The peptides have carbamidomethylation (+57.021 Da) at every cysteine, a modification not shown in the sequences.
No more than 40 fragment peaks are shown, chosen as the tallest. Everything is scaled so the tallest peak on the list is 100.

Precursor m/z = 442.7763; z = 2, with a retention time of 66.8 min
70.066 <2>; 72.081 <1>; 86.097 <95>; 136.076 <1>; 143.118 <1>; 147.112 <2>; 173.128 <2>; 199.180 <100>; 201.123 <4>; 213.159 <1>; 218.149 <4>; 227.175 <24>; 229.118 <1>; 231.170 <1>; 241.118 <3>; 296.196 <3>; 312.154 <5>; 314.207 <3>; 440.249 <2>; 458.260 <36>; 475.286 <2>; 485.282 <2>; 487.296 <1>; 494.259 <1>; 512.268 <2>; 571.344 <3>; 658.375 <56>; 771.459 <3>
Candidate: LISLPE(+14.02)AK
Probability: 90%
Other possibilities: none in contention
Modifications: methylation on E6
Calculated monoisotopic mass: 883.5379 Da
Mass error: +0.2 ppm
Neutral mass: 883.538 Da
Interpreted peaks:
70.066 <2> "immonium P"; 72.081 <1> "unknown"; 86.097 <95> "immonium L/I"; 136.076 <1> "unknown"; 143.118 <1> "unknown"; 147.112 <2> "y1"; 173.128 <2> "unknown"; 199.180 <100> "a2"; 201.123 <4> "y2-NH3"; 213.159 <1> "unknown"; 218.149 <4> "y2"; 227.175 <24> "b2"; 229.118 <1> "unknown"; 231.170 <1> "unknown"; 241.118 <3> "internal PE(+14.02)"; 296.196 <3> "b3-H2O"; 312.154 <5> "internal PE(+14.02)A"; 314.207 <3> "b3"; 440.249 <2> "y4-H2O"; 458.260 <36> "y4"; 475.286 <2> "unknown"; 485.282 <2> "unknown"; 487.296 <1> "unknown"; 494.259 <1> "unknown"; 512.268 <2> "unknown"; 571.344 <3> "y5"; 658.375 <56> "y6"; 771.459 <3> "y7"

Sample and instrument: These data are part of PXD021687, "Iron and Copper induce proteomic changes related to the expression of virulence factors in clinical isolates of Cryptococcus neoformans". Sample from Cryptococcus neoformans VNI. Conditions of this sample: strain: clinical isolate 2807 (VNI); material: cytoplasmic protein extract of yeast cells; medium: minimal medium. Protease for the digest: trypsin. Recorded on Q Exactive HF.